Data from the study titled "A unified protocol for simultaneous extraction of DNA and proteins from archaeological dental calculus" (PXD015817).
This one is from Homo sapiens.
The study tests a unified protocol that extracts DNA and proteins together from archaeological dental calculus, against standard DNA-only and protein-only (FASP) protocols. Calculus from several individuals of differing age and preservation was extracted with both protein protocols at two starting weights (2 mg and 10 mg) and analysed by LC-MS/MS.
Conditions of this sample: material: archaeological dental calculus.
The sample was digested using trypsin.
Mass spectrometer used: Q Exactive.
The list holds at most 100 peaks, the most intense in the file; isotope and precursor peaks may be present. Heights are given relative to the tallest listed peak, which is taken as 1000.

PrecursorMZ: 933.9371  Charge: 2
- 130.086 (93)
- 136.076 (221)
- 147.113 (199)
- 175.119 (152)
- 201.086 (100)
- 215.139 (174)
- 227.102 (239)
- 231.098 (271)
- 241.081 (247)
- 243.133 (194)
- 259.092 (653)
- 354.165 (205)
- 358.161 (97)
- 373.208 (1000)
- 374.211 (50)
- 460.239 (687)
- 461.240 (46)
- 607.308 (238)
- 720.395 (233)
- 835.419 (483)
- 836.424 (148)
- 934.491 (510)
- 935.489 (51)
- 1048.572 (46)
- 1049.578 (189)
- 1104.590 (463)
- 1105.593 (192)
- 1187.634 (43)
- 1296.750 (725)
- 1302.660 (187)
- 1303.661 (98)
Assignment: EQ[+0.9840]LQ[+0.9840]DM[+15.9949]GLVDLFSPEK [strong]; else EQ[+0.9840]LQDM[+15.9949]GLVDLFSPEK as its M+1 isotope [very weak]
The 1 Da shift has two readings: isotope or deamidation.
PTMs: deamidation on Q2, deamidation on Q4 and oxidation on M6
Molecular formula: C81H127N17O31S
Calculated mass: 1865.8605 Da
Mass error: -0.4 ppm
Explained intensity: 76%
Backbone bonds with an ion: 8 of 15
Marked peaks (top candidate):
m/z 147.113: y1
m/z 373.208: y3
m/z 460.239: y4
m/z 607.308: y5
m/z 720.395: y6
m/z 835.419: y7
m/z 1104.590: y10
m/z 259.092: b2
m/z 130.086: y1-17
m/z 1187.634: y11-64
m/z 1302.660: y12-64
m/z 241.081: b2-18
m/z 354.165: b3-18
m/z 231.098: a2
m/z 215.139: internal Q[+0.9840]L-28
m/z 227.102: internal PE
m/z 243.133: internal Q[+0.9840]L
m/z 358.161: internal LQ[+0.9840]D
m/z 374.211: y3+i
m/z 461.240: y4+i
m/z 836.424: y7+i
m/z 1105.593: y10+i
m/z 1303.661: y12-64+i